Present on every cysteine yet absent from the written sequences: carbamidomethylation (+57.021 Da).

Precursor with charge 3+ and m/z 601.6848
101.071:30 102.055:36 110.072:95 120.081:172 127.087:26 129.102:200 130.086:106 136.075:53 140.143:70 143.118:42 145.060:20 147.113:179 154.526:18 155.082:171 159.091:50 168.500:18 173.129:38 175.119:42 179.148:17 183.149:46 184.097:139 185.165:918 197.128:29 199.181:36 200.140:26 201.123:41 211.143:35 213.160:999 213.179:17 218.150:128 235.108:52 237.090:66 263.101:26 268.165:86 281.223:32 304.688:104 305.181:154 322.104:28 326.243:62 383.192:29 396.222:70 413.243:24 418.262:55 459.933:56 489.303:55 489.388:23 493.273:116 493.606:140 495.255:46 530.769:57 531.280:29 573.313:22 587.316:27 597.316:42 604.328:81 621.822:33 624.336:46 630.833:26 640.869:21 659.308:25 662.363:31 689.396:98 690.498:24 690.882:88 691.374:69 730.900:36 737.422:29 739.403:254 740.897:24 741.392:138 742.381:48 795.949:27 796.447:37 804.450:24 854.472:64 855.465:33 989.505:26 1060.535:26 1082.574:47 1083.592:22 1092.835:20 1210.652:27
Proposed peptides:
* VLLPGLQK[+100.0160]LHDALSAK | 99%
Modified residues: succinylation on K8; Precursor error: +1.3 ppm; Share of listed intensity explained: 71%; Backbone bonds with an ion: 14 of 15; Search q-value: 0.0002; From protein: Fumarate hydratase, mitochondrial (Fh, P97807); Neutral mass: 1802.033 Da
Labelled peaks: [(147.113, "y1"), (218.150, "y2"), (305.181, "y3"), (418.262, "y4"), (489.303, "y5"), (604.328, "y6"), (741.392, "y7"), (854.472, "y8"), (1082.574, "y9"), (1210.652, "y10"), (662.363, "y11^2"), (690.882, "y12^2"), (739.403, "y13^2"), (493.273, "y13^3"), (795.949, "y14^2"), (213.160, "b2"), (326.243, "b3"), (129.102, "y1-H2O"), (130.086, "y1-NH3"), (200.140, "y2-H2O"), (201.123, "y2-NH3"), (597.316, "y10-NH3^2"), (730.900, "y13-NH3^2"), (185.165, "a2"), (127.087, "internal PG-CO"), (155.082, "internal PG"), (183.149, "internal LP-CO"), (211.143, "internal LP"), (268.165, "internal LPG"), (396.222, "internal PGLQ"), (624.336, "internal PGLQK[+100.0160]"), (737.422, "internal PGLQK[+100.0160]L"), (101.071, "imm. Q"), (110.072, "imm. H"), (493.606, "y13^3 13C"), (796.447, "y14^2 13C")]

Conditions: The sample analysed here came from Mus musculus. Recorded for this sample: strain: C57BL/6; material: brain tissue; treatment: sham (saline injection); time: 3 days after surgery; extract: succinyllysine-enriched peptides. Protease used: trypsin. Run on Q Exactive HF, fragmented with HCD.